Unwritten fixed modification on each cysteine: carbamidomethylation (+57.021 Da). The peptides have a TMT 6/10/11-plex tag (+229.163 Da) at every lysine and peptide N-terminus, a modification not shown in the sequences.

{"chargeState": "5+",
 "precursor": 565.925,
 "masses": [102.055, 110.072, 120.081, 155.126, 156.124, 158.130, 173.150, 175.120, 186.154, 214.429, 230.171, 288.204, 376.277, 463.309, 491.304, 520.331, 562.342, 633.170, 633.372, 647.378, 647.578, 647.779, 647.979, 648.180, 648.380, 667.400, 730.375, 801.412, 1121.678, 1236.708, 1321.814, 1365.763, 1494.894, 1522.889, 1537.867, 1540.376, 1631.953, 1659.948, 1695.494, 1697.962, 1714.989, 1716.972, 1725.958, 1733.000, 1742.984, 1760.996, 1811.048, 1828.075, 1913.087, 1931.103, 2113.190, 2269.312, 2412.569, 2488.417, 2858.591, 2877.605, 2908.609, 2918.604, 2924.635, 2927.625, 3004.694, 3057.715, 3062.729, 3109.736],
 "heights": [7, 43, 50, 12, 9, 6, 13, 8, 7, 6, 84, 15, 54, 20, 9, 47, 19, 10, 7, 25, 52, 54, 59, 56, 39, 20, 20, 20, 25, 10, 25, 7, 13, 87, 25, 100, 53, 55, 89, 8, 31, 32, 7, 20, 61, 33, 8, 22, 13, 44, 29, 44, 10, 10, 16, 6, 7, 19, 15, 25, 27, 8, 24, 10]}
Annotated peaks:
ion	m/z
y1+	376.277
y2+	463.309
y3+	520.331
y4+	667.400
b5+	1321.814
b7+	1522.889
b8+	1659.948
b9+	1760.996
b11+	1931.103
y13-H2O++	801.412
b9-H2O+	1742.984
b11-H2O+	1913.087
a7+	1494.894
a8+	1631.953
a9+	1733.000
imm E	102.055
imm H	110.072
imm F	120.081
intact tag	230.171
Putative peptide: KFKDDSNHTIGVEFGSK (confidence 99%)
PTMs: only the fixed ones | Bonds covered: 9 of 16 | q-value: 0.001 | Organism: Homo sapiens | Measured neutral mass: 2824.589 Da | Order taken from the database: K1-D5, S6-N7, I10-G11, V12-E13

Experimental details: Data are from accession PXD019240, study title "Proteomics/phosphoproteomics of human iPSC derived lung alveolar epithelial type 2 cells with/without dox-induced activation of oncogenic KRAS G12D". The sample under study is from Homo sapiens. The sample: strain: iPSC line with NKX2-1 GFP and SFTPC tdTomato reporters; material: iPSC-derived alveolar epithelial type 2 cells; genotype: doxycycline-inducible KRAS G12D in AAVS1; extract: whole proteome; tmt mix: doxycycline vs vehicle. Protease: trypsin. Instrument used: Q Exactive HF-X. Multiply charged fragments may be listed at their singly charged m/z, since the data were charge-deconvoluted.